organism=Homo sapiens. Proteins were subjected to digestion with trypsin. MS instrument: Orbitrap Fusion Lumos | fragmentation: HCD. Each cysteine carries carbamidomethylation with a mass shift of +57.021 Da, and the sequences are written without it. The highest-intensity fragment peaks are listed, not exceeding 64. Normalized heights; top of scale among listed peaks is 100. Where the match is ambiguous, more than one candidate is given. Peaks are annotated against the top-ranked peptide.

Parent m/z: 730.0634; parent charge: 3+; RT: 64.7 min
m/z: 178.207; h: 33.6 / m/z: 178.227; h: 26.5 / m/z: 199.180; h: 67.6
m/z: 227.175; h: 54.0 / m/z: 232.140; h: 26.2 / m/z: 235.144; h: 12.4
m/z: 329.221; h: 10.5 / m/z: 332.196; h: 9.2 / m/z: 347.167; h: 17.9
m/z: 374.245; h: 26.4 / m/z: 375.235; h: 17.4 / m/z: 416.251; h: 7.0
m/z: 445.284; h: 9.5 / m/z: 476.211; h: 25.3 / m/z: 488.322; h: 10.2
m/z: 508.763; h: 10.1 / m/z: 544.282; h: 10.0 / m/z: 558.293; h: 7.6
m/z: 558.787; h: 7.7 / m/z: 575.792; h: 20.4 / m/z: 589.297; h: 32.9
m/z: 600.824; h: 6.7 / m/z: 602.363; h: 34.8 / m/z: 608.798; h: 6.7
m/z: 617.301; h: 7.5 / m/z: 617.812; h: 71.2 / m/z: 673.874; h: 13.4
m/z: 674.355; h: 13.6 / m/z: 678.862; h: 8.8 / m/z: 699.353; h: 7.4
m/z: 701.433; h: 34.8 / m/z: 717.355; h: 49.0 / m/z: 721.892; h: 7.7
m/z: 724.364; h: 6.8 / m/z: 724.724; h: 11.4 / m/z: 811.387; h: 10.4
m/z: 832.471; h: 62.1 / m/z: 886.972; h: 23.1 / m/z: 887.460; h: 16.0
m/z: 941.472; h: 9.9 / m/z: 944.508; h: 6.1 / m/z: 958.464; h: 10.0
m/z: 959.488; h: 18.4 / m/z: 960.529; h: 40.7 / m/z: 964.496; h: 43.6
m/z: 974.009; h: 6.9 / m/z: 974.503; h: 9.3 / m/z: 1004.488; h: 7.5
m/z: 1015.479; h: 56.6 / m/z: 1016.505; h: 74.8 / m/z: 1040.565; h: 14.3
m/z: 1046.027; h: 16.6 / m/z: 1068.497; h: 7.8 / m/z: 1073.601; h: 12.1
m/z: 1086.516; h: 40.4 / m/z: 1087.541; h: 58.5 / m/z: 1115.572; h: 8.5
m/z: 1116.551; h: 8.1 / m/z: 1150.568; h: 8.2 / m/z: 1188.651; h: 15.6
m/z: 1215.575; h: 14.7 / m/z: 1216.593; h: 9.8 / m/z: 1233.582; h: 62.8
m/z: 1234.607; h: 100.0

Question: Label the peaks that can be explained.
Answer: y3 = 375.235 | y4 = 488.322 | y5 = 602.363 | y6 = 701.433 | y7 = 832.471 | y8 = 960.529 | y9 = 1073.601 | y10 = 1188.651 | y15^2 = 886.972 | y17^2 = 974.009 | b3 = 329.221 | b4 = 416.251 | b10 = 1115.572 | b10^2 = 558.293 | b12^2 = 678.862 | y17^2 M+1 = 974.503

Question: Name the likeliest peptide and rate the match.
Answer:
1. KISSPTGSK(gg)DLQMVNISLR, probability 99%

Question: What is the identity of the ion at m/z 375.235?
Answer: The peak at m/z 375.235 comes from y3, that is, the last 3 residues (SLR), charge 1+.